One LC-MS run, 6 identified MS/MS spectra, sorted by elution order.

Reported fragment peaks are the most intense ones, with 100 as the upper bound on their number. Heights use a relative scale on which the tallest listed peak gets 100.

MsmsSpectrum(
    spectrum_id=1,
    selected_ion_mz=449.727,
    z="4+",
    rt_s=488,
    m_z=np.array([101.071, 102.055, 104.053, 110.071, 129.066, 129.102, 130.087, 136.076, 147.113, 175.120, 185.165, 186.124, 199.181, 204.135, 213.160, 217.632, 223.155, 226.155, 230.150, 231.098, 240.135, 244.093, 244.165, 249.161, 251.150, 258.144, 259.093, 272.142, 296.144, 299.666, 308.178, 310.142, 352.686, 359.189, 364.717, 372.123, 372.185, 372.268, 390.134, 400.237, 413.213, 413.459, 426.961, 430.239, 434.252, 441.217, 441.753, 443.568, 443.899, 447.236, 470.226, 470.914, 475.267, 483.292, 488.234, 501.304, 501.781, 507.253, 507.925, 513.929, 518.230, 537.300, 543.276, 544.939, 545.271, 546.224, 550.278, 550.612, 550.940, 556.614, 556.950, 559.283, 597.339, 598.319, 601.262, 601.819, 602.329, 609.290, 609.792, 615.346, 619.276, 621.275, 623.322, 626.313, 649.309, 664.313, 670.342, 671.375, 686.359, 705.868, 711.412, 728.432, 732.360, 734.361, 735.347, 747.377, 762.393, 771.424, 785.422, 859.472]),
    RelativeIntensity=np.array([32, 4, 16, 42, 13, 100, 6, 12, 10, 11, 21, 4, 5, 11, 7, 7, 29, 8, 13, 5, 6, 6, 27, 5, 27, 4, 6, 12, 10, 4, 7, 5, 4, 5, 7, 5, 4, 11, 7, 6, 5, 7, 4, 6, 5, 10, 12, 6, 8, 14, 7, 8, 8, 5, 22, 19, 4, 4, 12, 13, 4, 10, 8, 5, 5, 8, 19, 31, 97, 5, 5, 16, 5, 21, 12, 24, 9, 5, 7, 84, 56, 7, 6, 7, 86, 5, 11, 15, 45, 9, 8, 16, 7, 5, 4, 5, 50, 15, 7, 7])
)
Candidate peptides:
#1 GAQEAHEAVRPTDMKR | 99%
Calculated mass: 1794.8795 Da
Explained intensity: 16%
Bond coverage: 10 of 15
From protein: DNA topoisomerase 1 (topA, F0RCB6)
Organism: Cellulophaga lytica
Fragment ions: 101.071 = a2, 102.055 = E immonium, 104.053 = M immonium, 110.071 = H immonium, 129.066 = b2, 175.120 = y1, 217.632 = y3²⁺, 434.252 = y3, 447.236 = y11³⁺, 470.914 = y12³⁺, 501.781 = y8²⁺, 513.929 = y13³⁺, 537.300 = y9²⁺, 556.614 = y14³⁺, 556.950 = y14³⁺ isotope, 601.819 = y10²⁺, 670.342 = y11²⁺, 705.868 = y12²⁺, 747.377 = y6
Another precursor seems to contribute: TKEEMINEKPK/3 at m/z 449.57, with 147.113 = y1, 230.150 = b2, 244.165 = y2, 488.234 = b4, 501.304 = y4, 615.346 = y5, 619.276 = b5, 728.432 = y6, 732.360 = b6, 859.472 = y7

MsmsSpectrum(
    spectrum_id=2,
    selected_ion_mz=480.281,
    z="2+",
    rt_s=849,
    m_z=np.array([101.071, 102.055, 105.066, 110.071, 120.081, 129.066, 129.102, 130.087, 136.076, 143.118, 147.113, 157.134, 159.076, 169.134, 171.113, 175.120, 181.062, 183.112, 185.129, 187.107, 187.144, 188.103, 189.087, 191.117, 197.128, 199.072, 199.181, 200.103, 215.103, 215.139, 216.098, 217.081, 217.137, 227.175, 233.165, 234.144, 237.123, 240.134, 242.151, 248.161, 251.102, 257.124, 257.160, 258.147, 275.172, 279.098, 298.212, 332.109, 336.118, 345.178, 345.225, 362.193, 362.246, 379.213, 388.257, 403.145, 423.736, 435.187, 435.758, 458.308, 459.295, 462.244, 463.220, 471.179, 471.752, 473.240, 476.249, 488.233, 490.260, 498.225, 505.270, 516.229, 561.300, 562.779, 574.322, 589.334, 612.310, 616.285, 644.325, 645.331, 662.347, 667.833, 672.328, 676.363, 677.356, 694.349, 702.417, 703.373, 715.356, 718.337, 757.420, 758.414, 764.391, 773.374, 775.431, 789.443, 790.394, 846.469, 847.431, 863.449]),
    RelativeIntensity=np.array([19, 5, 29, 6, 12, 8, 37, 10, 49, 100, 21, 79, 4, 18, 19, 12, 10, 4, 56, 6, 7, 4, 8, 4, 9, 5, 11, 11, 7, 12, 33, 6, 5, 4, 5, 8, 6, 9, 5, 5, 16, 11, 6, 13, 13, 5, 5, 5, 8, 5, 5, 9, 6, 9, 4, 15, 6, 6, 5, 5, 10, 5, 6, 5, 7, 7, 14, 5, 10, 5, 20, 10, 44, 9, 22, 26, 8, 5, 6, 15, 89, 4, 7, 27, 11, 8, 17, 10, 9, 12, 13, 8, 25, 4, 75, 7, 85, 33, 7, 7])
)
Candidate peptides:
#1 ALLTAQNTK | 99%
Calculated mass: 958.5447 Da
Explained intensity: 32%
Bond coverage: 6 of 8
From protein: Ferredoxin--nitrite reductase (Celly_1972, F0RD93)
Organism: Cellulophaga lytica
Fragment ions: 101.071 = Q immonium, 129.102 = y1-H2O, 130.087 = y1-NH3, 147.113 = y1, 157.134 = a2, 185.129 = b2, 237.123 = y4-NH3²⁺, 248.161 = y2, 298.212 = b3, 345.178 = y3-NH3, 379.213 = y7-H2O²⁺, 435.758 = y8-H2O²⁺, 473.240 = y4-NH3, 490.260 = y4, 561.300 = y5, 662.347 = y6, 757.420 = y7-H2O, 775.431 = y7

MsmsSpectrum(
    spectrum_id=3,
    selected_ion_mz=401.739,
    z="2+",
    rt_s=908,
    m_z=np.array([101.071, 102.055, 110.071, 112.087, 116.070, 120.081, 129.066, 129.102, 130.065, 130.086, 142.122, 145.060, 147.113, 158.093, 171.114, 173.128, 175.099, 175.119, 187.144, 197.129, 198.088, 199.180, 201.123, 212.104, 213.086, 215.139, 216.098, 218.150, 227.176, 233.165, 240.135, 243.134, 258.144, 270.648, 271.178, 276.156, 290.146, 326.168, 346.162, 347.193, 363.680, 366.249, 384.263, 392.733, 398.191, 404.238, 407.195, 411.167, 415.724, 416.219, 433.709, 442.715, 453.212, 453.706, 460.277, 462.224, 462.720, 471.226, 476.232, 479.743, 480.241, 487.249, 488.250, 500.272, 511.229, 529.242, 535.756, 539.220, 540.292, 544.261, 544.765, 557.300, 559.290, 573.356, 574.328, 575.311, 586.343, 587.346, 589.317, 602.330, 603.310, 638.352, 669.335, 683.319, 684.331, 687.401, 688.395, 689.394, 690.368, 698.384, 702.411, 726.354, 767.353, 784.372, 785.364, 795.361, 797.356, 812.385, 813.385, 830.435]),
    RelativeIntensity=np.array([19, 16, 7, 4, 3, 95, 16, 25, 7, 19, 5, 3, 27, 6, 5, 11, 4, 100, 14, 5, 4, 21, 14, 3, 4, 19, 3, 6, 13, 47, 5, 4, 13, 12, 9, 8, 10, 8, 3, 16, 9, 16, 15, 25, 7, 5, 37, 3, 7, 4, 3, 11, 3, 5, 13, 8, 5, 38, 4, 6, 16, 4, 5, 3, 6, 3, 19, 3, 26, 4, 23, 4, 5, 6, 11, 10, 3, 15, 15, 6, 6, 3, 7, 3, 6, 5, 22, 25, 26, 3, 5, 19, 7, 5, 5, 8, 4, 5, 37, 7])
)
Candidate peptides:
#1 QTLLAEK | 90%
Calculated mass: 801.4596 Da
Explained intensity: 17%
Bond coverage: 5 of 6
From protein: Outer membrane chaperone Skp (OmpH) (Celly_1947, F0RD68)
Organism: Cellulophaga lytica
Fragment ions: 101.071 = a1, 102.055 = E immonium, 129.102 = y1-H2O, 130.086 = y1-NH3, 147.113 = y1, 212.104 = b2-H2O, 213.086 = b2-NH3, 258.144 = y2-H2O, 276.156 = y2, 326.168 = b3-NH3, 347.193 = y3, 392.733 = precursor-H2O²⁺, 460.277 = y4, 573.356 = y5, 638.352 = b6-H2O
Another precursor seems to contribute: FIGASGEHIDR/3 at m/z 401.21, with 175.119 = y1, 290.146 = y2, 540.292 = y4, 669.335 = y5, 726.354 = y6, 813.385 = y7

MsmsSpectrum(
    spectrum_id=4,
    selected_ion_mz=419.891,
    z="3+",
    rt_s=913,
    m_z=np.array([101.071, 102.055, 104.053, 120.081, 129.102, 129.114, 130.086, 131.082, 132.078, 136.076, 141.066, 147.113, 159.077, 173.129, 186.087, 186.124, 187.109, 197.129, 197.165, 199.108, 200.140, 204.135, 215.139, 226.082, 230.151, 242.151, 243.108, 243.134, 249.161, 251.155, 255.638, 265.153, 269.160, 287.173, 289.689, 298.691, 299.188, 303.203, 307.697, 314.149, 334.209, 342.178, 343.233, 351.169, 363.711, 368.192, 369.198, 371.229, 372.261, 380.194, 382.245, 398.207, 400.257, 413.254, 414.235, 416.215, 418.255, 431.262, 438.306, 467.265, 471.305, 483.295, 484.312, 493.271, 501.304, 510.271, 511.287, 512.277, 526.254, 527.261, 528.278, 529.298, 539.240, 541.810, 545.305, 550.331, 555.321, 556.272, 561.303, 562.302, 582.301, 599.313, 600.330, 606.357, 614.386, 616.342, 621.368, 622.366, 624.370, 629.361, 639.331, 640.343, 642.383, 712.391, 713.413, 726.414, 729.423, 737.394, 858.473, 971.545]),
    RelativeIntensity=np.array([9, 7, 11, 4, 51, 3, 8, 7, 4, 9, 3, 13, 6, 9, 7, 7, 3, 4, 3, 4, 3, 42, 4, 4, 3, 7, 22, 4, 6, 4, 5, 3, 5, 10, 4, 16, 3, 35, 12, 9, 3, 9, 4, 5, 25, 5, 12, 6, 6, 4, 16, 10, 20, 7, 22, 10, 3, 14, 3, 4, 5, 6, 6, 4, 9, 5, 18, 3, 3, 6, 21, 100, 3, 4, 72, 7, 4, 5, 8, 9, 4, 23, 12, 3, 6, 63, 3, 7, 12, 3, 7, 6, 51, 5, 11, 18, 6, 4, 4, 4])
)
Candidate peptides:
#1 EAMSLPEQPKK | 90%
Calculated mass: 1256.6435 Da
Explained intensity: 15%
Bond coverage: 4 of 10
From protein: Dihydrolipoyl dehydrogenase (Celly_0193, F0RGK3)
Organism: Cellulophaga lytica
Fragment ions: 101.071 = Q immonium, 102.055 = a1, 104.053 = M immonium, 129.102 = y1-H2O, 130.086 = y1-NH3, 147.113 = y1, 242.151 = y4-NH3²⁺, 363.711 = y6²⁺, 372.261 = y3, 483.295 = y4-NH3, 556.272 = b10²⁺, 629.361 = y5, 726.414 = y6
Another precursor seems to contribute: GTKIEIANQVGK/3 at m/z 419.91, with 159.077 = b2, 204.135 = y2, 287.173 = b3, 303.203 = y3, 400.257 = b4, 431.262 = y4, 529.298 = b5, 545.305 = y5, 616.342 = y6, 642.383 = b6, 729.423 = y7, 858.473 = y8

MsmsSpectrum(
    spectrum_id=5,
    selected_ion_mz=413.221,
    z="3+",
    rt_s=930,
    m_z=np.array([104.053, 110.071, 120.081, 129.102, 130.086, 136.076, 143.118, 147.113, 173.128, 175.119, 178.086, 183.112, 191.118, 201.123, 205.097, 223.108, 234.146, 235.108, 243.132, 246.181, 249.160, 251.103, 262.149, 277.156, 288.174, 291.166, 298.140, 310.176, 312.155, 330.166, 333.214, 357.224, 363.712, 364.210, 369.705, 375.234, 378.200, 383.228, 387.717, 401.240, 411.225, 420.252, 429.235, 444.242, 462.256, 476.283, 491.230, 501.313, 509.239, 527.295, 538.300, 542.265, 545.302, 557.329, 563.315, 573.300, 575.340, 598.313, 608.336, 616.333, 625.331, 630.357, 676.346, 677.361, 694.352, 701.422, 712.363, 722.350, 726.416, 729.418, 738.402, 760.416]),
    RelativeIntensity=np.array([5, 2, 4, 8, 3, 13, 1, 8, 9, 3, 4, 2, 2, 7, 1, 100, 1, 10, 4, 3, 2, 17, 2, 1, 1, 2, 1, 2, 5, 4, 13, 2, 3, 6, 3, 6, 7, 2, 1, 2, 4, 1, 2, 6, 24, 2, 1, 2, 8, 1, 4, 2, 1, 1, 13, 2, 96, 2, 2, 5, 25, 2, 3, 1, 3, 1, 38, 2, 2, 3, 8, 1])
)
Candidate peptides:
#1 KLETSGLMSGSK | 90%
Calculated mass: 1236.6384 Da
Explained intensity: 10%
Bond coverage: 6 of 11
From protein: Transcriptional regulator, AsnC family (Celly_0912, F0RDJ6)
Organism: Cellulophaga lytica
Fragment ions: 104.053 = M immonium, 129.102 = y1-H2O, 130.086 = y1-NH3, 147.113 = y1, 234.146 = y2, 291.166 = y3, 378.200 = y4, 491.230 = y5-H2O, 509.239 = y5, 616.333 = b6, 701.422 = a7, 729.418 = b7
Another precursor seems to contribute: SYIESVK/2 at m/z 413.22, with 246.181 = y2, 251.103 = b2, 333.214 = y3, 462.256 = y4, 575.340 = y5, 738.402 = y6

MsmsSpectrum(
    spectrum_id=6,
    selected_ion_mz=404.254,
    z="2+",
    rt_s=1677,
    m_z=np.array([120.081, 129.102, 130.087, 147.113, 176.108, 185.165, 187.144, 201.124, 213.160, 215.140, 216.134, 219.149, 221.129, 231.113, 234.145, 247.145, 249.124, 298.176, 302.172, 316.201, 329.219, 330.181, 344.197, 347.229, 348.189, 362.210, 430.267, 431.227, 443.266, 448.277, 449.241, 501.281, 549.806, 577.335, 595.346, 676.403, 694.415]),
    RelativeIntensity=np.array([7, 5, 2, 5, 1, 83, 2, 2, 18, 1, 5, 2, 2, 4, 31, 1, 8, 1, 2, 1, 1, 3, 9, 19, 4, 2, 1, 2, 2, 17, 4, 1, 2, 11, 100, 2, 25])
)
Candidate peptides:
#1 LVFTISK | 99%
Calculated mass: 806.4902 Da
Explained intensity: 98%
Bond coverage: 6 of 6
From protein: YceI family protein (Celly_0543, F0RA49)
Organism: Cellulophaga lytica
Fragment ions: 120.081 = F immonium, 129.102 = y1-H2O, 130.087 = y1-NH3, 147.113 = y1, 185.165 = a2, 187.144 = internal TI-CO, 201.124 = internal IS, 213.160 = b2, 215.140 = internal TI, 216.134 = y2-H2O, 219.149 = internal VF-CO, 221.129 = internal FT-CO, 231.113 = internal FT-H2O, 234.145 = y2, 247.145 = internal VF, 249.124 = internal FT, 298.176 = y5²⁺, 302.172 = internal TIS, 329.219 = y3-H2O, 330.181 = internal VFT-H2O, 344.197 = internal FTI-H2O, 347.229 = y3, 348.189 = internal VFT, 362.210 = internal FTI, 430.267 = y4-H2O, 443.266 = b4-H2O, 448.277 = y4, 449.241 = internal FTIS, 577.335 = y5-H2O, 595.346 = y5, 676.403 = y6-H2O, 694.415 = y6

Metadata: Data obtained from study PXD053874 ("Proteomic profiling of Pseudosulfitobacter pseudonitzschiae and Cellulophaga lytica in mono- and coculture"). Species in the dataset: Cellulophaga lytica and Pseudosulfitobacter pseudonitzschiae. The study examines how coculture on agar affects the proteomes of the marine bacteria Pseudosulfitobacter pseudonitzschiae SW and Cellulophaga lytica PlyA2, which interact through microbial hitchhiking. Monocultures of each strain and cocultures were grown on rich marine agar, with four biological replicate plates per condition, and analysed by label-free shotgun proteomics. The sample: material: cells from agar colonies; medium: RMAR agar (1.2% agar). The peptides result from digestion with trypsin. Mass spectrometer: Orbitrap Exploris 480. Fragmentation method: HCD.